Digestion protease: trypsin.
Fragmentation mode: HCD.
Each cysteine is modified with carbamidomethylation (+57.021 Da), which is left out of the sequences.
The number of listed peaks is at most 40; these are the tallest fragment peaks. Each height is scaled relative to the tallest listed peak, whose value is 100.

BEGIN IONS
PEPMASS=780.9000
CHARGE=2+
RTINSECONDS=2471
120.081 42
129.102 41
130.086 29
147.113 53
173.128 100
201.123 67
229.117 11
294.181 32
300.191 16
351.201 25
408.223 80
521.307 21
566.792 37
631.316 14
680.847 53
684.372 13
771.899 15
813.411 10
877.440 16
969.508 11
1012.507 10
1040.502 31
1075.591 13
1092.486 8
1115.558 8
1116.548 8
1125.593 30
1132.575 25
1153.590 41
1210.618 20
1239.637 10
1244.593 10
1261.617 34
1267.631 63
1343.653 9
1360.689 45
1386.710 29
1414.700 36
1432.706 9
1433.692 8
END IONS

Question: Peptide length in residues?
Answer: A total of 13 residues.

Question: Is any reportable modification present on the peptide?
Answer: Modifications to report: none.

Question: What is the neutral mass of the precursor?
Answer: The calculation (m/z − 1.00728) × 2 returns 1559.785 Da.

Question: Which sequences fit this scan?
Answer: SIVEYREYIGGFK (prob. 0.90)

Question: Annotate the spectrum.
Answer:
173.13,a2
408.22,y4
201.12,b2
1267.63,b11
147.11,y1
680.85,y11++
1360.69,y11
120.08,Imm-F
129.10,y1-H2O
1153.59,b9
566.79,y9++
1414.70,b12
1261.62,y10
294.18,y2
1040.50,b8
1125.59,a9
130.09,y1-NH3
1386.71,a12
351.20,y3
1132.58,y9
521.31,y5
1210.62,b10
300.19,b3
877.44,b7
771.90,precursor-H2O++
631.32,y10++
684.37,y6
969.51,y8
229.12,internal VE
1012.51,a8
813.41,y7
1239.64,a11
1244.59,y10-NH3
1343.65,y11-NH3
1115.56,y9-NH3

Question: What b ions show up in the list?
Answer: b2, b3, b7, b8, b9, b10, b11 and b12.

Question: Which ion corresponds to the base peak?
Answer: The peak at m/z 173.128 is the ion a2, which here means the first 2 residues (SI), charge 1+, minus CO.

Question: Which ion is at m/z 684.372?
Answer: m/z 684.372 is due to y6, that is, the last 6 residues (YIGGFK), charge 1+.